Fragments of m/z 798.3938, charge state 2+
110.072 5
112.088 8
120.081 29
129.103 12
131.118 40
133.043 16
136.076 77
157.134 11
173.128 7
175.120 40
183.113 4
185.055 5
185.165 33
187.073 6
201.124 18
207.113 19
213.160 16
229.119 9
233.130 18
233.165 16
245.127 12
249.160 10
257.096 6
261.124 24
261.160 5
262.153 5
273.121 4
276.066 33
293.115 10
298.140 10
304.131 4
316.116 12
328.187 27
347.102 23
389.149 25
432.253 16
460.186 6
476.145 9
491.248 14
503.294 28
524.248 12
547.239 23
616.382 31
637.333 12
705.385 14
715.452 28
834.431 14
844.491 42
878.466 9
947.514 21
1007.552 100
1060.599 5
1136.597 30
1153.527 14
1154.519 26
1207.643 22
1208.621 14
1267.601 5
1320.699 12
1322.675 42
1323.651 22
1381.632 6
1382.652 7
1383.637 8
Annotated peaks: y1 (175.120); y2 (262.153); y4 (432.253); y5 (503.294); y6 (616.382); y7 (715.452); y8 (844.491); y9 (1007.552); y10 (1136.597); y11 (1207.643); y12 (1322.675); b3 (389.149); b4 (460.186); y2-17 (245.127); internal-LS-28 (173.128); internal-LS-18 (183.113); internal-DA (187.073); internal-LS (201.124); internal-EV (229.119); internal-C[Carbamidomethyl]D (276.066); internal-EY (293.115); internal-DAE (316.116); internal-C[Carbamidomethyl]DA (347.102); internal-C[Carbamidomethyl]DAE (476.145); imm. R-17 (112.088); imm. C(cam) (133.043); imm. Y (136.076)
Sequence: LC[Carbamidomethyl]DAEYEVLAGLSR
Est. probability: 0.99
Mods: carbamidomethylation on C2 | Elemental formula: C68H110N18O24S | Calculated mass: 1594.7661 Da | Matched intensity: 55% | Bond coverage: 11 of 13 | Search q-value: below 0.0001 | Observed mass: 1594.773 Da | Residues whose order the peaks leave open: L1-C2, G11-L12
Probable second peptide in the scan: VIDIC[Carbamidomethyl]DQLIAYDR, 2+, precursor 797.40. Ions: b2 (213.160); b3 (328.187); y4 (524.248); y5 (637.333); y9 (1153.527)

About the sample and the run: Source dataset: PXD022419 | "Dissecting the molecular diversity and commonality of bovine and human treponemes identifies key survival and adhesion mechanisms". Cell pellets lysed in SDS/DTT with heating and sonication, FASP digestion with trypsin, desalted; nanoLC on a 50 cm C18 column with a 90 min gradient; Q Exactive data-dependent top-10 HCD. Conditions of this sample: material: cell pellet. The peptides result from digestion with trypsin. The data come from Q Exactive.